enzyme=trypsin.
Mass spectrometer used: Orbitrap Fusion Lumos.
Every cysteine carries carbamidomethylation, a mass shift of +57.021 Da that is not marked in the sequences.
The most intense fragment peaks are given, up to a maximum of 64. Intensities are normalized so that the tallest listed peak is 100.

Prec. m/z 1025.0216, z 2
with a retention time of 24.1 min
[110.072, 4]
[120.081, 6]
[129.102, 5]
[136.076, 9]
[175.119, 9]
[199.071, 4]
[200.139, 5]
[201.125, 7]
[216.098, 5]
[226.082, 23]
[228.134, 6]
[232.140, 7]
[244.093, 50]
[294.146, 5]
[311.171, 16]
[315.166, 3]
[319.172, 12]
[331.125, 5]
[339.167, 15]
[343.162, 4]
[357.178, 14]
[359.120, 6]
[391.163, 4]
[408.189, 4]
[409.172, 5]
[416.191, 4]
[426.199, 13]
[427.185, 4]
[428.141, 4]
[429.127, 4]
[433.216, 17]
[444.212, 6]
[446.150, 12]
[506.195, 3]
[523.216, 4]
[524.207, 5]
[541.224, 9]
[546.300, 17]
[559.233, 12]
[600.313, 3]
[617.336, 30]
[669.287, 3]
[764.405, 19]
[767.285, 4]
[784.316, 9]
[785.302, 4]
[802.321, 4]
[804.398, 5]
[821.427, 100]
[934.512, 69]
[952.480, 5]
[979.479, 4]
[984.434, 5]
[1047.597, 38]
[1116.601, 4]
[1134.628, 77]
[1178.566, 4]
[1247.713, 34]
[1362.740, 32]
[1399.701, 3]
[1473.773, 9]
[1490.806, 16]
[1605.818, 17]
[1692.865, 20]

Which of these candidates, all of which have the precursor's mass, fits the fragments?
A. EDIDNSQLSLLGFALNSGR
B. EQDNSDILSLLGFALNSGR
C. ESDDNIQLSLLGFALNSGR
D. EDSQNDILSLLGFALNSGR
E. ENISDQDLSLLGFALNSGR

E. Matching the b and y ions to the spectrum gives 13 for A, 13 for B, 13 for C, 13 for D and 21 for E.

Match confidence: good
Ions assigned: 821.43 y8 | 1134.63 y11 | 934.51 y9 | 244.09 b2 | 1047.60 y10 | 1247.71 y12 | 1362.74 y13 | 617.34 y6 | 226.08 b2-H2O | 1692.87 y16 | 764.41 y7 | 546.30 y5 | 433.22 y4 | 1605.82 y15 | 1490.81 y14 | 339.17 b3-H2O | 357.18 b3 | 426.20 b4-H2O | 446.15 internal-SDQD | 559.23 b5 | 319.17 y3 | 175.12 y1 | 541.22 b5-H2O | 784.32 b7-H2O | 1473.77 y14-NH3 | 232.14 y2 | 201.13 internal-IS | 228.13 internal-NI | 120.08 imm F | 359.12 internal-DQD | 444.21 b4 | 331.13 internal-SDQ | 984.43 b9-H2O | 804.40 y8-NH3 | 200.14 internal-NI-CO | 216.10 a2 | 416.19 y4-NH3 | 427.19 b4-NH3 | 785.30 b7-NH3 | 802.32 b7 | 315.17 internal-NIS | 600.31 y6-NH3 | 669.29 b6-H2O